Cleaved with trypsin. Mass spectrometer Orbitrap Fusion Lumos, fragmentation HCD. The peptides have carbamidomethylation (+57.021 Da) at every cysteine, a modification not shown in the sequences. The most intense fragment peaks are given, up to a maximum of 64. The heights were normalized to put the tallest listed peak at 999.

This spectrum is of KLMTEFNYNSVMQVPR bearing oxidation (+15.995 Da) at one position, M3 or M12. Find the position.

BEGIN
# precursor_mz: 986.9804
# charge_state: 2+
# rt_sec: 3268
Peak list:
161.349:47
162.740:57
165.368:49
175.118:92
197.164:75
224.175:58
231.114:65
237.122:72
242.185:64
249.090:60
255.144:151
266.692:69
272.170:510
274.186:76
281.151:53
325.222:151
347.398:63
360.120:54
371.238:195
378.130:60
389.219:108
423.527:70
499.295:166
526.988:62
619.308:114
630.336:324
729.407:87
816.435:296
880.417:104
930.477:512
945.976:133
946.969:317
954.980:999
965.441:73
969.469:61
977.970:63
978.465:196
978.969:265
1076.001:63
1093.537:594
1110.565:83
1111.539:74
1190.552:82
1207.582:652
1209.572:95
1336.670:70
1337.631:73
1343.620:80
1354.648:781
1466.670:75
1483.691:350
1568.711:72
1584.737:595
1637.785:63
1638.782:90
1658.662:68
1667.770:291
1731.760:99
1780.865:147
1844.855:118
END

The fragment evidence, y9 at 1093.537, y10 at 1207.582 and y11 at 1354.648, agrees with M3 but not with M12. KLM(ox)TEFNYNSVMQVPR, modified at M3.

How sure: 99%
Marked peaks:
| m/z | ion |
|---|---|
| 954.980 | prec-64^2 |
| 1354.648 | y11 |
| 1207.582 | y10 |
| 1584.737 | y13 |
| 1093.537 | y9 |
| 930.477 | y8 |
| 272.170 | y2 |
| 1483.691 | y12 |
| 630.336 | y5 |
| 816.435 | y7 |
| 1667.770 | y14-64 |
| 978.969 | prec-17^2 isotope |
| 978.465 | prec-17^2 |
| 371.238 | y3 |
| 499.295 | y4 |
| 325.222 | b3-64 |
| 255.144 | y2-17 |
| 1780.865 | y15-64 |
| 1844.855 | y15 |
| 619.308 | b5 |
| 389.219 | b3 |
| 880.417 | b7 |
| 1731.760 | y14 |
| 175.118 | y1 |
| 1638.782 | b14-64 isotope |
| 729.407 | y6 |
| 1190.552 | y10-17 |
| 1343.620 | b11 |
| 1466.670 | y12-17 |
| 1337.631 | y11-17 |
| 231.114 | internal-VM |
| 242.185 | b2 |
| 977.970 | prec-18^2 |
| 1637.785 | b14-64 |
| 249.090 | internal-M(ox)T |
| 378.130 | internal-M(ox)TE |
| 224.175 | b2-18 |
| 360.120 | internal-M(ox)TE-18 |